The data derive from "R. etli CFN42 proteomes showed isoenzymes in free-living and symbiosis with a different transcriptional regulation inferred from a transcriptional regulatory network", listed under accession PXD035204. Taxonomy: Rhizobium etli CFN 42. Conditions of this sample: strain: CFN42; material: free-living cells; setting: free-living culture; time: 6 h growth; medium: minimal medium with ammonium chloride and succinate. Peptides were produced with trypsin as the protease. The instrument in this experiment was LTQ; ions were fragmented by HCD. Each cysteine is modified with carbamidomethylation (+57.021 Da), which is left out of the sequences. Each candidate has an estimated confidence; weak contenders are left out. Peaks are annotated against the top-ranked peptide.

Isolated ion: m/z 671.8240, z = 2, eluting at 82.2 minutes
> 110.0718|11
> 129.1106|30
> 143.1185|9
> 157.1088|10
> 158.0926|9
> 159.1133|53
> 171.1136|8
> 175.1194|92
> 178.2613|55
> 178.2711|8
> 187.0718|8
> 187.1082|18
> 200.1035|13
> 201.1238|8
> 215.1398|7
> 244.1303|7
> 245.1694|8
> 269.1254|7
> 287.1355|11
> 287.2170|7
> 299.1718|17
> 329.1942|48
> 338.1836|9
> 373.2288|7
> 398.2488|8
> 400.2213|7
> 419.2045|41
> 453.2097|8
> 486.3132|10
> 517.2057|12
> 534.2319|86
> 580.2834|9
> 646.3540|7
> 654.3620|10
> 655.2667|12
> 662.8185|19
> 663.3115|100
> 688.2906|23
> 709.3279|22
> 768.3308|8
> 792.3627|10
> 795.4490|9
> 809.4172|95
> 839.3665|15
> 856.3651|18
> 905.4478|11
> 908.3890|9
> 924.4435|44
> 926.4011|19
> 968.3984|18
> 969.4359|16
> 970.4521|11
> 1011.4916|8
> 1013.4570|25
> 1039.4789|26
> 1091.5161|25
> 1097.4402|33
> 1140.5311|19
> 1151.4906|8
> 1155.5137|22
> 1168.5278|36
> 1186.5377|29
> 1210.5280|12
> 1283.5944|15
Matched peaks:
175.1194: y1
646.3540: y6
809.4172: y7
924.4435: y8
1186.5377: y10
419.2045: b3
534.2319: b4
768.3308: b6
839.3665: b7
926.4011: b8
1039.4789: b9
1168.5278: b10
157.1088: y1-H2O
158.0926: y1-NH3
287.1355: y2-NH3
400.2213: y3-NH3
517.2057: b4-NH3
908.3890: b8-H2O
1011.4916: a9
1140.5311: a10
662.8185: parent-H2O^2
663.3115: parent-NH3^2
201.1238: int. SL
Assignment: RFDDYAASLER
Confidence: 99%
Modified residues: none
Formula: C58H87N17O20
Explained intensity: 52%
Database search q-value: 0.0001
Protein: Glycine--tRNA ligase beta subunit (glyS, Q2KBT5)
Neutral mass: 1341.633 Da
Residues whose order the peaks leave open: F2-D3